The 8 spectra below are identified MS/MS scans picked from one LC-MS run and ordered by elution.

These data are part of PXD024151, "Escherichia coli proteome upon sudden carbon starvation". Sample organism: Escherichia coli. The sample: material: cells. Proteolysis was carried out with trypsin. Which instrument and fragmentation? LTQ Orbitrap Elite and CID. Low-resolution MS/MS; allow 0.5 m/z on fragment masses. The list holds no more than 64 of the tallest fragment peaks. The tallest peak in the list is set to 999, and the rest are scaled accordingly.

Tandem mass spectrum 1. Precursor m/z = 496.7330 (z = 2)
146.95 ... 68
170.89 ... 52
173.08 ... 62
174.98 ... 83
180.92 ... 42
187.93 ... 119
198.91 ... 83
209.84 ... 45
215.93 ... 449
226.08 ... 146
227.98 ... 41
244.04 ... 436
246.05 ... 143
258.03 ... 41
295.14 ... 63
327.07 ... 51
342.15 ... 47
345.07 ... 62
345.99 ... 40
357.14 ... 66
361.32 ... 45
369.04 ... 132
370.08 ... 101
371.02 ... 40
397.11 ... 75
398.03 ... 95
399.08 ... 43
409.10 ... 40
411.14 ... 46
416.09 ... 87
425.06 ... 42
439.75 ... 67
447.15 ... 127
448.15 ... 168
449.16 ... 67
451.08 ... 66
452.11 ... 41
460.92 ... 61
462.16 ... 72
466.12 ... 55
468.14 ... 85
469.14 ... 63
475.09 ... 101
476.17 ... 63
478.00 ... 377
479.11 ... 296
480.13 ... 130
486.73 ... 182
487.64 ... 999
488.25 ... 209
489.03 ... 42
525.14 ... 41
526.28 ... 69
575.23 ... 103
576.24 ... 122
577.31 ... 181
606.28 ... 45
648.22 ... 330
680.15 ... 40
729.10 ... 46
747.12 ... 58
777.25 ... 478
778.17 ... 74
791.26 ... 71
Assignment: NTEATDDVK - 99%
Bond coverage: 5 of 8; Protein match: Iron-sulfur cluster assembly protein SufB (sufB, P77522)
Peak annotations:
146.95 ... 68 y1
170.89 ... 52 unknown
173.08 ... 62 unknown
174.98 ... 83 unknown
180.92 ... 42 unknown
187.93 ... 119 a2
198.91 ... 83 b2-NH3
209.84 ... 45 unknown
215.93 ... 449 b2
226.08 ... 146 unknown
227.98 ... 41 unknown
244.04 ... 436 unknown
246.05 ... 143 y2
258.03 ... 41 unknown
295.14 ... 63 unknown
327.07 ... 51 b3-H2O
342.15 ... 47 unknown
345.07 ... 62 b3
345.99 ... 40 unknown
357.14 ... 66 unknown
361.32 ... 45 unknown
369.04 ... 132 unknown
370.08 ... 101 unknown
371.02 ... 40 unknown
397.11 ... 75 unknown
398.03 ... 95 b4-H2O
399.08 ... 43 unknown
409.10 ... 40 unknown
411.14 ... 46 unknown
416.09 ... 87 b4
425.06 ... 42 unknown
439.75 ... 67 unknown
447.15 ... 127 unknown
448.15 ... 168 unknown
449.16 ... 67 unknown
451.08 ... 66 unknown
452.11 ... 41 unknown
460.92 ... 61 unknown
462.16 ... 72 unknown
466.12 ... 55 unknown
468.14 ... 85 unknown
469.14 ... 63 unknown
475.09 ... 101 unknown
476.17 ... 63 unknown
478.00 ... 377 unknown
479.11 ... 296 unknown
480.13 ... 130 unknown
486.73 ... 182 unknown
487.64 ... 999 prec-H2O++
488.25 ... 209 unknown
489.03 ... 42 unknown
525.14 ... 41 unknown
526.28 ... 69 unknown
575.23 ... 103 unknown
576.24 ... 122 unknown
577.31 ... 181 y5
606.28 ... 45 unknown
648.22 ... 330 y6
680.15 ... 40 unknown
729.10 ... 46 b7-H2O
747.12 ... 58 b7
777.25 ... 478 y7
778.17 ... 74 y7 isotope
791.26 ... 71 unknown

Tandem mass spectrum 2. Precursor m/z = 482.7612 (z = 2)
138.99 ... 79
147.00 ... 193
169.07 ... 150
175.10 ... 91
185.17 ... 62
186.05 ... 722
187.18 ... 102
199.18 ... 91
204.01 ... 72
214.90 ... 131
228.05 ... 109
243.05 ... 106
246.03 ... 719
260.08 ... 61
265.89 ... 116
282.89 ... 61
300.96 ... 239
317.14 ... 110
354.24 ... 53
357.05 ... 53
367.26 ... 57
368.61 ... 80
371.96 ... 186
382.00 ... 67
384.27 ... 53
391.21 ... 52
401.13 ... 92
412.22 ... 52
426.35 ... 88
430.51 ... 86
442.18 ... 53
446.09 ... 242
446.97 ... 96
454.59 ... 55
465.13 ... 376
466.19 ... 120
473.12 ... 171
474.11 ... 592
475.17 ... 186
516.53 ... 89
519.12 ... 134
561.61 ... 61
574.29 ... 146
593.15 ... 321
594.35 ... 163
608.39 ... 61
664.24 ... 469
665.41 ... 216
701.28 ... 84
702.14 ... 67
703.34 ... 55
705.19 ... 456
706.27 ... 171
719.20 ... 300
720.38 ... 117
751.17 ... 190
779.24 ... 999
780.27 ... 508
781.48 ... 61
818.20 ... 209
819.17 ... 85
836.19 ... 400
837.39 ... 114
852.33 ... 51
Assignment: GKDAFAEVK - 99%
Bond coverage: 6 of 8; Protein match: Lipopolysaccharide core heptose(I) kinase WaaP (waaP, P25741)
Peak annotations:
138.99 ... 79 unknown
147.00 ... 193 y1
169.07 ... 150 unknown
175.10 ... 91 unknown
185.17 ... 62 unknown
186.05 ... 722 b2
187.18 ... 102 unknown
199.18 ... 91 unknown
204.01 ... 72 unknown
214.90 ... 131 unknown
228.05 ... 109 y2-H2O
243.05 ... 106 unknown
246.03 ... 719 y2
260.08 ... 61 unknown
265.89 ... 116 unknown
282.89 ... 61 b3-H2O
300.96 ... 239 b3
317.14 ... 110 unknown
354.24 ... 53 unknown
357.05 ... 53 y3-H2O
367.26 ... 57 unknown
368.61 ... 80 unknown
371.96 ... 186 b4
382.00 ... 67 unknown
384.27 ... 53 unknown
391.21 ... 52 unknown
401.13 ... 92 unknown
412.22 ... 52 unknown
426.35 ... 88 unknown
430.51 ... 86 unknown
442.18 ... 53 unknown
446.09 ... 242 y4
446.97 ... 96 y4 isotope
454.59 ... 55 unknown
465.13 ... 376 unknown
466.19 ... 120 unknown
473.12 ... 171 unknown
474.11 ... 592 unknown
475.17 ... 186 unknown
516.53 ... 89 unknown
519.12 ... 134 b5
561.61 ... 61 unknown
574.29 ... 146 unknown
593.15 ... 321 y5
594.35 ... 163 y5 isotope
608.39 ... 61 unknown
664.24 ... 469 y6
665.41 ... 216 y6 isotope
701.28 ... 84 b7-H2O
702.14 ... 67 unknown
703.34 ... 55 unknown
705.19 ... 456 unknown
706.27 ... 171 unknown
719.20 ... 300 b7
720.38 ... 117 b7 isotope
751.17 ... 190 unknown
779.24 ... 999 y7
780.27 ... 508 y7 isotope
781.48 ... 61 unknown
818.20 ... 209 b8
819.17 ... 85 b8 isotope
836.19 ... 400 unknown
837.39 ... 114 unknown
852.33 ... 51 unknown

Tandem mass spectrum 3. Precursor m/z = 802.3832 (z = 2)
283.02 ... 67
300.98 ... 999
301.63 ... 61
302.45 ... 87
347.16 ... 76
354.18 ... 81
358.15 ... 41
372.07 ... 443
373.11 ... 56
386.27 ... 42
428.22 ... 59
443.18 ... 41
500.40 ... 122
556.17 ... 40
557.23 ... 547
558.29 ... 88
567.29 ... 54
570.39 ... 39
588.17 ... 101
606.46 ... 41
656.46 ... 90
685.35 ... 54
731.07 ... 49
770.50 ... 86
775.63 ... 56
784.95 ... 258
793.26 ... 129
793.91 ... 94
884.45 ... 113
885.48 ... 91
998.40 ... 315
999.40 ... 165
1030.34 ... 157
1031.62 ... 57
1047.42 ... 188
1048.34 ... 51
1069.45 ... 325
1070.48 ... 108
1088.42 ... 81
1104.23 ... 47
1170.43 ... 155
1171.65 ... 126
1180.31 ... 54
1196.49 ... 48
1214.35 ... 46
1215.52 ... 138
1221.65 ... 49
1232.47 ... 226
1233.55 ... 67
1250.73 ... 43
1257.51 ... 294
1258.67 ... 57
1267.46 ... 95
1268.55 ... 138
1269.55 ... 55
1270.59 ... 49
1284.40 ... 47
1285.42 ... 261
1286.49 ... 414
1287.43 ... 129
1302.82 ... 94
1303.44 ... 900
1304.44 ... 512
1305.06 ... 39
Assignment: SGAMSTANNNVGGAAPGK - 99%
Bond coverage: 11 of 17; Protein match: Bacteriophage adsorption protein A (nfrA, P31600)
Peak annotations:
283.02 ... 67 y3-H2O
300.98 ... 999 y3
301.63 ... 61 unknown
302.45 ... 87 unknown
347.16 ... 76 b4
354.18 ... 81 y4-H2O
358.15 ... 41 unknown
372.07 ... 443 y4
373.11 ... 56 y4 isotope
386.27 ... 42 unknown
428.22 ... 59 unknown
443.18 ... 41 y5
500.40 ... 122 unknown
556.17 ... 40 unknown
557.23 ... 547 y7
558.29 ... 88 y7 isotope
567.29 ... 54 unknown
570.39 ... 39 unknown
588.17 ... 101 b7-H2O
606.46 ... 41 unknown
656.46 ... 90 y8
685.35 ... 54 unknown
731.07 ... 49 unknown
770.50 ... 86 y9
775.63 ... 56 unknown
784.95 ... 258 unknown
793.26 ... 129 prec-H2O++
793.91 ... 94 unknown
884.45 ... 113 y10
885.48 ... 91 unknown
998.40 ... 315 y11
999.40 ... 165 y11 isotope
1030.34 ... 157 b11-NH3
1031.62 ... 57 unknown
1047.42 ... 188 b11
1048.34 ... 51 b11 isotope
1069.45 ... 325 y12
1070.48 ... 108 y12 isotope
1088.42 ... 81 unknown
1104.23 ... 47 unknown
1170.43 ... 155 y13
1171.65 ... 126 unknown
1180.31 ... 54 unknown
1196.49 ... 48 unknown
1214.35 ... 46 b14-H2O
1215.52 ... 138 unknown
1221.65 ... 49 unknown
1232.47 ... 226 b14
1233.55 ... 67 b14 isotope
1250.73 ... 43 unknown
1257.51 ... 294 y14
1258.67 ... 57 y14 isotope
1267.46 ... 95 unknown
1268.55 ... 138 unknown
1269.55 ... 55 unknown
1270.59 ... 49 unknown
1284.40 ... 47 unknown
1285.42 ... 261 b15-H2O
1286.49 ... 414 b15-NH3
1287.43 ... 129 b15-NH3 isotope
1302.82 ... 94 unknown
1303.44 ... 900 b15
1304.44 ... 512 b15 isotope
1305.06 ... 39 unknown

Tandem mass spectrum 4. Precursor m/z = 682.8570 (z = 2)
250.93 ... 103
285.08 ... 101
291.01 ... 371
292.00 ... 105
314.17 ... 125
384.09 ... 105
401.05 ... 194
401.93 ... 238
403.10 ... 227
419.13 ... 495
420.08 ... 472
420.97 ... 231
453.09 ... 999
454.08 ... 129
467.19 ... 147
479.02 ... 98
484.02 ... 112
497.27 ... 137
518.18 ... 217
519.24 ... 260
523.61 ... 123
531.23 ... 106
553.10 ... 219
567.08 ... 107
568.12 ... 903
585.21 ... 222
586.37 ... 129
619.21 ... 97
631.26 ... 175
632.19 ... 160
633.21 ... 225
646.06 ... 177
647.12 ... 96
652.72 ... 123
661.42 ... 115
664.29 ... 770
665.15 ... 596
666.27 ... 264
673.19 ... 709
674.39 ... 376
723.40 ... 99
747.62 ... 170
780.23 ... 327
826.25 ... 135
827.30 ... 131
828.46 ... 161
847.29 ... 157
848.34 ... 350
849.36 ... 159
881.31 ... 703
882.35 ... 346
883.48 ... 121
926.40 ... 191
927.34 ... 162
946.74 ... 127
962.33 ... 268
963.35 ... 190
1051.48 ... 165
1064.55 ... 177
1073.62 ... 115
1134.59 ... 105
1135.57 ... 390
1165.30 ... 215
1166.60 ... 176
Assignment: AKNGITGPC(+57.02)YVGK - 99%
Bond coverage: 5 of 12; Protein match: Phosphoglucomutase (pgm, P36938)
Peak annotations:
250.93 ... 103 unknown
285.08 ... 101 y3-H2O
291.01 ... 371 unknown
292.00 ... 105 unknown
314.17 ... 125 b3
384.09 ... 105 unknown
401.05 ... 194 unknown
401.93 ... 238 unknown
403.10 ... 227 unknown
419.13 ... 495 unknown
420.08 ... 472 unknown
420.97 ... 231 unknown
453.09 ... 999 unknown
454.08 ... 129 unknown
467.19 ... 147 b5-NH3
479.02 ... 98 unknown
484.02 ... 112 b5
497.27 ... 137 unknown
518.18 ... 217 unknown
519.24 ... 260 unknown
523.61 ... 123 unknown
531.23 ... 106 unknown
553.10 ... 219 unknown
567.08 ... 107 unknown
568.12 ... 903 unknown
585.21 ... 222 b6
586.37 ... 129 unknown
619.21 ... 97 unknown
631.26 ... 175 unknown
632.19 ... 160 unknown
633.21 ... 225 unknown
646.06 ... 177 unknown
647.12 ... 96 unknown
652.72 ... 123 unknown
661.42 ... 115 unknown
664.29 ... 770 unknown
665.15 ... 596 unknown
666.27 ... 264 unknown
673.19 ... 709 unknown
674.39 ... 376 unknown
723.40 ... 99 y6
747.62 ... 170 unknown
780.23 ... 327 y7
826.25 ... 135 unknown
827.30 ... 131 unknown
828.46 ... 161 unknown
847.29 ... 157 unknown
848.34 ... 350 unknown
849.36 ... 159 unknown
881.31 ... 703 y8
882.35 ... 346 y8 isotope
883.48 ... 121 unknown
926.40 ... 191 unknown
927.34 ... 162 unknown
946.74 ... 127 unknown
962.33 ... 268 unknown
963.35 ... 190 unknown
1051.48 ... 165 y10
1064.55 ... 177 unknown
1073.62 ... 115 unknown
1134.59 ... 105 unknown
1135.57 ... 390 unknown
1165.30 ... 215 y11
1166.60 ... 176 unknown

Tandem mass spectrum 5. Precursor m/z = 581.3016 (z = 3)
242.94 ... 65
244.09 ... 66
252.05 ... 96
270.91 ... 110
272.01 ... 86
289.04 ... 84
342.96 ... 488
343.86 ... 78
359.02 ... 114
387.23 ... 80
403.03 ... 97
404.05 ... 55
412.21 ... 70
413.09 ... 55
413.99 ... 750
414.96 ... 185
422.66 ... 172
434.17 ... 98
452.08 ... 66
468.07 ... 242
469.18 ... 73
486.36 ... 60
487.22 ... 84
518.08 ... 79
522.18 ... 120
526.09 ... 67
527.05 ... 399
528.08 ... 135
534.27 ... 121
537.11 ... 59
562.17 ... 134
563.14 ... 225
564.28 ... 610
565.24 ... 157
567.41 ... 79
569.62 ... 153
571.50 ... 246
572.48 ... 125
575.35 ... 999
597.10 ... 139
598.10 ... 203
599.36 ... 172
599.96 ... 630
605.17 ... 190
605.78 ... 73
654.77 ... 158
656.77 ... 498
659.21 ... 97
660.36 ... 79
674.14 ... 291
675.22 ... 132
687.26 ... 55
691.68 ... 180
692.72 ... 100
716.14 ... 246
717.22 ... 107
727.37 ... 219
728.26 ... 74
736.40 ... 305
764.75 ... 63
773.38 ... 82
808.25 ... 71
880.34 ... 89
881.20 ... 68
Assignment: QC(+57.02)AALAPADKGHYLAR - 99%
Bond coverage: 6 of 15; Protein match: Ferrichrome outer membrane transporter/phage receptor (fhuA, P06971)
Peak annotations:
242.94 ... 65 unknown
244.09 ... 66 unknown
252.05 ... 96 unknown
270.91 ... 110 unknown
272.01 ... 86 unknown
289.04 ... 84 b2
342.96 ... 488 unknown
343.86 ... 78 unknown
359.02 ... 114 y3 or y6++
387.23 ... 80 unknown
403.03 ... 97 unknown
404.05 ... 55 unknown
412.21 ... 70 unknown
413.09 ... 55 unknown
413.99 ... 750 unknown
414.96 ... 185 unknown
422.66 ... 172 unknown
434.17 ... 98 unknown
452.08 ... 66 unknown
468.07 ... 242 unknown
469.18 ... 73 unknown
486.36 ... 60 unknown
487.22 ... 84 unknown
518.08 ... 79 unknown
522.18 ... 120 y4
526.09 ... 67 unknown
527.05 ... 399 unknown
528.08 ... 135 unknown
534.27 ... 121 unknown
537.11 ... 59 unknown
562.17 ... 134 unknown
563.14 ... 225 unknown
564.28 ... 610 y10++
565.24 ... 157 unknown
567.41 ... 79 unknown
569.62 ... 153 unknown
571.50 ... 246 unknown
572.48 ... 125 unknown
575.35 ... 999 prec-H2O+++
597.10 ... 139 unknown
598.10 ... 203 unknown
599.36 ... 172 unknown
599.96 ... 630 y11++
605.17 ... 190 unknown
605.78 ... 73 unknown
654.77 ... 158 unknown
656.77 ... 498 y12++
659.21 ... 97 y5
660.36 ... 79 unknown
674.14 ... 291 unknown
675.22 ... 132 unknown
687.26 ... 55 unknown
691.68 ... 180 unknown
692.72 ... 100 unknown
716.14 ... 246 unknown
717.22 ... 107 unknown
727.37 ... 219 y14++
728.26 ... 74 unknown
736.40 ... 305 unknown
764.75 ... 63 unknown
773.38 ... 82 unknown
808.25 ... 71 unknown
880.34 ... 89 unknown
881.20 ... 68 unknown

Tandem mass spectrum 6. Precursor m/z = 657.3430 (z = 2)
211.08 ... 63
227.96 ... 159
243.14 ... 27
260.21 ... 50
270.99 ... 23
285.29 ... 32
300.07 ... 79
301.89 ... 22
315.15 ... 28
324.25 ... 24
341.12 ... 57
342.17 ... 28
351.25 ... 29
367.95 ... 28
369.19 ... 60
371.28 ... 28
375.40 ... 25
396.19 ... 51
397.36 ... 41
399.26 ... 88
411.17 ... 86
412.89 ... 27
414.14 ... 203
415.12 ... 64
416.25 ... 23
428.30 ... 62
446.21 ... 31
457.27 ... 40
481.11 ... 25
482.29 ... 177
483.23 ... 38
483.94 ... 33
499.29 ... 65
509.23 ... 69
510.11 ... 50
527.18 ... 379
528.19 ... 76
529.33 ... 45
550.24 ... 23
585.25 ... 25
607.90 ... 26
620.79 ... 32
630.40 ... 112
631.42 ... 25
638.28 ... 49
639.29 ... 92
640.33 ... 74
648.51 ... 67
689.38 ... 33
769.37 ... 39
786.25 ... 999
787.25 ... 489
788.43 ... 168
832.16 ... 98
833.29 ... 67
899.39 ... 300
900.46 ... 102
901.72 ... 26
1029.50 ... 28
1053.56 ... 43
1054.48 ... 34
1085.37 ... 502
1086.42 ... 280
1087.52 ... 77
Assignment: VQGEIPENADLK picked at isotope +1 - 90%; RAGEITAMAHTR - 5%
Another sequence also explains some of the peaks.
Bond coverage: 6 of 11
Peak annotations for the first candidate:
211.08 ... 63 b2-NH3
227.96 ... 159 b2
243.14 ... 27 y2-NH3
260.21 ... 50 y2
270.99 ... 23 unknown
285.29 ... 32 unknown
300.07 ... 79 unknown
301.89 ... 22 unknown
315.15 ... 28 unknown
324.25 ... 24 unknown
341.12 ... 57 unknown
342.17 ... 28 unknown
351.25 ... 29 unknown
367.95 ... 28 unknown
369.19 ... 60 unknown
371.28 ... 28 unknown
375.40 ... 25 unknown
396.19 ... 51 b4-H2O
397.36 ... 41 unknown
399.26 ... 88 unknown
411.17 ... 86 unknown
412.89 ... 27 unknown
414.14 ... 203 b4
415.12 ... 64 b4 isotope
416.25 ... 23 unknown
428.30 ... 62 unknown
446.21 ... 31 y4
457.27 ... 40 unknown
481.11 ... 25 unknown
482.29 ... 177 unknown
483.23 ... 38 unknown
483.94 ... 33 unknown
499.29 ... 65 unknown
509.23 ... 69 b5-H2O
510.11 ... 50 unknown
527.18 ... 379 b5
528.19 ... 76 b5 isotope
529.33 ... 45 unknown
550.24 ... 23 unknown
585.25 ... 25 unknown
607.90 ... 26 unknown
620.79 ... 32 unknown
630.40 ... 112 unknown
631.42 ... 25 unknown
638.28 ... 49 unknown
639.29 ... 92 unknown
640.33 ... 74 unknown
648.51 ... 67 unknown
689.38 ... 33 y6
769.37 ... 39 unknown
786.25 ... 999 y7
787.25 ... 489 y7 isotope
788.43 ... 168 unknown
832.16 ... 98 unknown
833.29 ... 67 unknown
899.39 ... 300 y8
900.46 ... 102 y8 isotope
901.72 ... 26 unknown
1029.50 ... 28 unknown
1053.56 ... 43 unknown
1054.48 ... 34 unknown
1085.37 ... 502 y10
1086.42 ... 280 y10 isotope
1087.52 ... 77 unknown

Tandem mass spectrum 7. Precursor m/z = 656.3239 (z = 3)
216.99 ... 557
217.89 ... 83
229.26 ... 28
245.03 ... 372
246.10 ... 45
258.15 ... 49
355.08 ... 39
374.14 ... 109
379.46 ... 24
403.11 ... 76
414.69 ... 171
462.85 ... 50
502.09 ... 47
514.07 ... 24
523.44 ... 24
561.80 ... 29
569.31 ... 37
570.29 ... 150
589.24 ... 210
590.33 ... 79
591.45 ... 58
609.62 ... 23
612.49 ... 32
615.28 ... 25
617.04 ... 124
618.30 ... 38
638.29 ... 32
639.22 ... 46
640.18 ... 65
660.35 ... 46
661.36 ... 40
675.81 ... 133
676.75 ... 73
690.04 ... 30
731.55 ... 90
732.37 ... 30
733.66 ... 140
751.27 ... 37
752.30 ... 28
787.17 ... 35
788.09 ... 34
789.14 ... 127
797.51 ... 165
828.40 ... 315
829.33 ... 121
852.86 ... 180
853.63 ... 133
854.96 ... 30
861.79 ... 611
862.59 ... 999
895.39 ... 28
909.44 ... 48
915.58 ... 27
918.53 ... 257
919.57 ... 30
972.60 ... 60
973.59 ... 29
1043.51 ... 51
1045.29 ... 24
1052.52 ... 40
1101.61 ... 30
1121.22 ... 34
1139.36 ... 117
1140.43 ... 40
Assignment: ALSFDLSYMSSFEDKVK - 90%
Bond coverage: 4 of 16; Protein match: T3SS secretion switching protein SepL (sepL, Q7DB79)
Peak annotations:
216.99 ... 557 unknown
217.89 ... 83 unknown
229.26 ... 28 unknown
245.03 ... 372 y4++
246.10 ... 45 unknown
258.15 ... 49 unknown
355.08 ... 39 unknown
374.14 ... 109 y3
379.46 ... 24 unknown
403.11 ... 76 unknown
414.69 ... 171 unknown
462.85 ... 50 unknown
502.09 ... 47 unknown
514.07 ... 24 unknown
523.44 ... 24 unknown
561.80 ... 29 unknown
569.31 ... 37 unknown
570.29 ... 150 unknown
589.24 ... 210 unknown
590.33 ... 79 unknown
591.45 ... 58 unknown
609.62 ... 23 unknown
612.49 ... 32 unknown
615.28 ... 25 unknown
617.04 ... 124 unknown
618.30 ... 38 y5
638.29 ... 32 unknown
639.22 ... 46 unknown
640.18 ... 65 unknown
660.35 ... 46 unknown
661.36 ... 40 unknown
675.81 ... 133 unknown
676.75 ... 73 unknown
690.04 ... 30 unknown
731.55 ... 90 unknown
732.37 ... 30 unknown
733.66 ... 140 unknown
751.27 ... 37 unknown
752.30 ... 28 unknown
787.17 ... 35 unknown
788.09 ... 34 unknown
789.14 ... 127 unknown
797.51 ... 165 b14++
828.40 ... 315 unknown
829.33 ... 121 unknown
852.86 ... 180 b15-NH3++ or b15-H2O++
853.63 ... 133 unknown
854.96 ... 30 unknown
861.79 ... 611 b15++
862.59 ... 999 unknown
895.39 ... 28 unknown
909.44 ... 48 unknown
915.58 ... 27 unknown
918.53 ... 257 unknown
919.57 ... 30 unknown
972.60 ... 60 unknown
973.59 ... 29 unknown
1043.51 ... 51 unknown
1045.29 ... 24 unknown
1052.52 ... 40 unknown
1101.61 ... 30 unknown
1121.22 ... 34 unknown
1139.36 ... 117 unknown
1140.43 ... 40 unknown

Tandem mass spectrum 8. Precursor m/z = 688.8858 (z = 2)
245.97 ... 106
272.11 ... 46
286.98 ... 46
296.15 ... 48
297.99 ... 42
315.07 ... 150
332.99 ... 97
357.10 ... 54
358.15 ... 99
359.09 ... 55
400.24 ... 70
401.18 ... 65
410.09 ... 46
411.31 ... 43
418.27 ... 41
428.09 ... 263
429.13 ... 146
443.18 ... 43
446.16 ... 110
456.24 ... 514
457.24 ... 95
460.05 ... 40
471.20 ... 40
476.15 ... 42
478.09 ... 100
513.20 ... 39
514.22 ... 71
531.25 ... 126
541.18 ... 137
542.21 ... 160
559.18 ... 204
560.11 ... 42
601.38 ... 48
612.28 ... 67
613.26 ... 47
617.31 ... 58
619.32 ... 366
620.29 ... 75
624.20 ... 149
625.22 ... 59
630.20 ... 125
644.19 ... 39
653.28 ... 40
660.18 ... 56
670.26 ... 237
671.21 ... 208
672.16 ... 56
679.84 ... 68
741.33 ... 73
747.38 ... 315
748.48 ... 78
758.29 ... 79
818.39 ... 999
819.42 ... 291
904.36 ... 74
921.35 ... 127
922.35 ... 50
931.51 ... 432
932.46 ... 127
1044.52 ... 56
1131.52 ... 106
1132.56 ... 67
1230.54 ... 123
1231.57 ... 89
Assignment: MNSLIAQYPLVK - 99%
Bond coverage: 8 of 11; Protein match: D-serine dehydratase (dsdA, Q8XCK5)
Peak annotations:
245.97 ... 106 b2
272.11 ... 46 unknown
286.98 ... 46 unknown
296.15 ... 48 unknown
297.99 ... 42 unknown
315.07 ... 150 b3-H2O
332.99 ... 97 b3
357.10 ... 54 unknown
358.15 ... 99 unknown
359.09 ... 55 unknown
400.24 ... 70 unknown
401.18 ... 65 unknown
410.09 ... 46 unknown
411.31 ... 43 unknown
418.27 ... 41 a4
428.09 ... 263 b4-H2O
429.13 ... 146 unknown
443.18 ... 43 unknown
446.16 ... 110 b4
456.24 ... 514 y4
457.24 ... 95 y4 isotope
460.05 ... 40 unknown
471.20 ... 40 unknown
476.15 ... 42 unknown
478.09 ... 100 unknown
513.20 ... 39 unknown
514.22 ... 71 unknown
531.25 ... 126 a5
541.18 ... 137 b5-H2O
542.21 ... 160 b5-NH3
559.18 ... 204 b5
560.11 ... 42 b5 isotope
601.38 ... 48 y5-H2O
612.28 ... 67 b6-H2O
613.26 ... 47 unknown
617.31 ... 58 unknown
619.32 ... 366 y5
620.29 ... 75 y5 isotope
624.20 ... 149 unknown
625.22 ... 59 unknown
630.20 ... 125 b6
644.19 ... 39 unknown
653.28 ... 40 unknown
660.18 ... 56 unknown
670.26 ... 237 unknown
671.21 ... 208 unknown
672.16 ... 56 unknown
679.84 ... 68 prec-H2O++
741.33 ... 73 b7-NH3
747.38 ... 315 y6
748.48 ... 78 y6 isotope
758.29 ... 79 b7
818.39 ... 999 y7
819.42 ... 291 y7 isotope
904.36 ... 74 b8-NH3
921.35 ... 127 b8
922.35 ... 50 b8 isotope
931.51 ... 432 y8
932.46 ... 127 y8 isotope
1044.52 ... 56 y9
1131.52 ... 106 b10 or y10
1132.56 ... 67 unknown
1230.54 ... 123 b11
1231.57 ... 89 b11 isotope